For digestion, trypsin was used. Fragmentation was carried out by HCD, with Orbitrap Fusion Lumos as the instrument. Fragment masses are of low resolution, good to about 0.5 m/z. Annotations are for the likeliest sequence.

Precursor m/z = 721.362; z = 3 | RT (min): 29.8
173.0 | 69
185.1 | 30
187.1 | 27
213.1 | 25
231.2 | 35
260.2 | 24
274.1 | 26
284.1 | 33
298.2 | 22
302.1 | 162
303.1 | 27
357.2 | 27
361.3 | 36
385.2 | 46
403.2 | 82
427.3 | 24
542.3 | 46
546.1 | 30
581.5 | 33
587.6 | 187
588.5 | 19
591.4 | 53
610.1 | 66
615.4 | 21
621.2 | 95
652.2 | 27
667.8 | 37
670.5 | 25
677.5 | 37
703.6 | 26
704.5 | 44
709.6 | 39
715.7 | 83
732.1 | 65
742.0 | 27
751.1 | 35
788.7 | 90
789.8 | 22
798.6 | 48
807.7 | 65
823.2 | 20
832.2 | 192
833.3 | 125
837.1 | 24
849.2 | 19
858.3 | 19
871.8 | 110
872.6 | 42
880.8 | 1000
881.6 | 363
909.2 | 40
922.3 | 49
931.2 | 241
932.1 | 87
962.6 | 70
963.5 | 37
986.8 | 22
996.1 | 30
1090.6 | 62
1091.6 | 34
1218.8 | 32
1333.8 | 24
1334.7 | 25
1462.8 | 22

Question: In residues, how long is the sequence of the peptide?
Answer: The peptide has 19 residues.

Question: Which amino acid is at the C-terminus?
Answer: K (lysine).

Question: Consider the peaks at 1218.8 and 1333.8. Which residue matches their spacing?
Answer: It works out to 115.0, which fits aspartate (D) (residue mass 115.0).

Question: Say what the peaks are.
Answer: y2 +LK = 260.2, y3 +T = 361.3, y5 +TE = 591.4, y6 +I = 704.5, y8 +EE = 962.6, y9 +K = 1090.6, y9 2+ = 546.1, y10 +K = 1218.8, y10 2+ = 610.1, y11 +D = 1333.8, y12 +E = 1462.8, y12 2+ = 732.1, y13 2+ +L = 788.7, y14 2+ +S = 832.2, y15 2+ +P = 880.8, y15 3+ = 587.6, y16 2+ +T = 931.2, y16 3+ = 621.2, b2 +DG = 173.0, b3 +E = 302.1, b4 +T = 403.2, b15 2+ = 837.1, y15-H2O 2+ = 871.8, b3-H2O = 284.1, b4-H2O = 385.2, a3 = 274.1, parent-H2O 3+ = 715.7, y8 M+1 = 963.5, y9 M+1 = 1091.6

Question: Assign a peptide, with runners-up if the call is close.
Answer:
1. DGETPSLEDKKEEITETLK (confident)

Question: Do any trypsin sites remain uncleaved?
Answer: 2, on the C-terminal side of K10 and K11.